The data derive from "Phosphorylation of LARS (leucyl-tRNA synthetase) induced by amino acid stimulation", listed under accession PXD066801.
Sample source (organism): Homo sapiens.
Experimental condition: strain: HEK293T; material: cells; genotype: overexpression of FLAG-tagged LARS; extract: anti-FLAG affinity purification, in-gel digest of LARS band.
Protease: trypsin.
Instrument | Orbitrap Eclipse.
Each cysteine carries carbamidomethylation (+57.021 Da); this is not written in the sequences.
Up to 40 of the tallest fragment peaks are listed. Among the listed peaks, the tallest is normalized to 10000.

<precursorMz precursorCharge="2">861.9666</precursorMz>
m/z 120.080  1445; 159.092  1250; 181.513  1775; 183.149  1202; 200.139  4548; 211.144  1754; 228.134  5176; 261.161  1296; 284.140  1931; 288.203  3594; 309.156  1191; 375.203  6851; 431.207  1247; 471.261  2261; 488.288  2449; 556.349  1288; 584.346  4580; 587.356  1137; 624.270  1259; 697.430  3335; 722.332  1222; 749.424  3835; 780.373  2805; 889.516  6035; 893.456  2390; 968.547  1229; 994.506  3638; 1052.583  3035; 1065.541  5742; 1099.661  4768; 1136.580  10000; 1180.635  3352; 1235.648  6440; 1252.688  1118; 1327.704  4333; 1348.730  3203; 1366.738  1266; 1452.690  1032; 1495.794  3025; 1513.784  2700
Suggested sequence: NIFLVAATLRPETMF
How sure: 99%
Elemental formula: C80H127N19O21S
Theoretical neutral mass: 1721.9175 Da
Intensity explained: 57%
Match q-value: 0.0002
Neutral mass: 1721.919 Da
Specificity: one end was not made by the enzyme
Residues the ladder does not order: N1-I2, P11-F15
What each peak is: y10 = 1136.580; b3 = 375.203; y11 = 1235.648; y9 = 1065.541; b2 = 228.134; b10 = 1099.661; a2 = 200.139; y8 = 994.506; y12 = 1348.730; y13 = 1495.794; y6 = 780.373; b4 = 488.288; y7 = 893.456; b4-NH3 = 471.261; immonium F = 120.080; internal IF = 261.161; y5 = 624.270; b5 = 587.356